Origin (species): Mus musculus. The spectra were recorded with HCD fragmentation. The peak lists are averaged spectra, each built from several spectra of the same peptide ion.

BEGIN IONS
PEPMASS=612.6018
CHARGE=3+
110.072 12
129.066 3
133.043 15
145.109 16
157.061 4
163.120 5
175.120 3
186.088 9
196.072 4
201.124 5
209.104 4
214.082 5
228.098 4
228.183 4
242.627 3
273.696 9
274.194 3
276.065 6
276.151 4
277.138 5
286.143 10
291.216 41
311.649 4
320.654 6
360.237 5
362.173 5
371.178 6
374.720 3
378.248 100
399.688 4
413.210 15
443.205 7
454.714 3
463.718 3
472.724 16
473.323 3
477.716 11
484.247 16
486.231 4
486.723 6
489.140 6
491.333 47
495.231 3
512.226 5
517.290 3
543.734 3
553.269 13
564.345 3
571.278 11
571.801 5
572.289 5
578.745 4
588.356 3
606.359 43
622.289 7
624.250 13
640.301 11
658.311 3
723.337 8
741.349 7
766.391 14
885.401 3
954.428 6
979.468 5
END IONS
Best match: (itraq4)-MHASS(ph)TGSSC(cam)DLSK(itraq4) 55%; else (itraq4)-MHASST(ph)GSSC(cam)DLSK(itraq4) 30%; else (itraq4)-MHAS(ph)STGSSC(cam)DLSK(itraq4) 10%
The fragments leave the site open.
Species: Mus musculus
Peak annotations under the best match: imm H = 110.072, imm C(cam) = 133.043, whole tag = 145.109, int. LS = 201.124, int. HA = 209.104, b3++ = 242.627, int. C(cam)D = 276.065, b1 = 276.151, b4-H2O++ = 277.138, b4++ = 286.143, y1 = 291.216, b5-H3PO4++ = 320.654, y2-H2O = 360.237, b6-H3PO4++ = 371.178, y2 = 378.248, b7-H3PO4++ = 399.688, b2 = 413.210, b8-H3PO4++ = 443.205, y3-H2O = 473.323, b3 = 484.247, b9-H3PO4++ = 486.723, y3 = 491.333, b4-H2O = 553.269, b4 = 571.278, b4 iso1 = 572.289, y4-H2O = 588.356, y4 = 606.359, b11-H3PO4++ = 624.250, b5-H3PO4 = 640.301, b6-H3PO4 = 741.349, y5 = 766.391, b8-H3PO4 = 885.401, y8-H2O = 979.468